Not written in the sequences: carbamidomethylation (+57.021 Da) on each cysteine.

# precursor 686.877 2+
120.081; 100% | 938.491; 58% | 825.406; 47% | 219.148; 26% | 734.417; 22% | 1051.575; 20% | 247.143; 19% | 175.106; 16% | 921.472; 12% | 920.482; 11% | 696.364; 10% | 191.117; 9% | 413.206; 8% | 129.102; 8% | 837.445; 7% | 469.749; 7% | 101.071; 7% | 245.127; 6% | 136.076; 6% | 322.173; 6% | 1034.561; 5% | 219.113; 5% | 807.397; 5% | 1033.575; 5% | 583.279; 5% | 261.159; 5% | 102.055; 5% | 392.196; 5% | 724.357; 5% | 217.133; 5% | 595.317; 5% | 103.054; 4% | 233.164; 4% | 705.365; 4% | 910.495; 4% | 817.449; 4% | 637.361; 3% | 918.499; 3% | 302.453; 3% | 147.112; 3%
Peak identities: 175.11 y2, 322.17 y3, 583.28 b7, 696.36 b8, 825.41 b9, 938.49 b10, 1051.58 b11, 807.40 b9-H2O, 920.48 b10-H2O, 921.47 b10-NH3, 1033.58 b11-H2O, 910.50 a10, 219.15 int FV-CO, 233.16 int IF-CO, 247.14 int FV, 261.16 int IF, 102.06 imm E, 120.08 imm F
Top candidate: TPGAAANLELIFVG
Conf.: good
Modifications: none
Calculated mass: 1371.7398 Da
Explained intensity: 73%
Cleavages seen: 6 of 13
Protein match: Alpha-1B-glycoprotein (A1BG, P04217)
Residues: 448-461
Neutral mass: 1371.739 Da
Residues the ladder does not order: T1-N7, V13-G14

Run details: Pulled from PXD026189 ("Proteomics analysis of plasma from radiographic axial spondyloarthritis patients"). The sample was obtained from Homo sapiens. Digestion enzyme: trypsin. The instrument in this experiment was Q Exactive HF.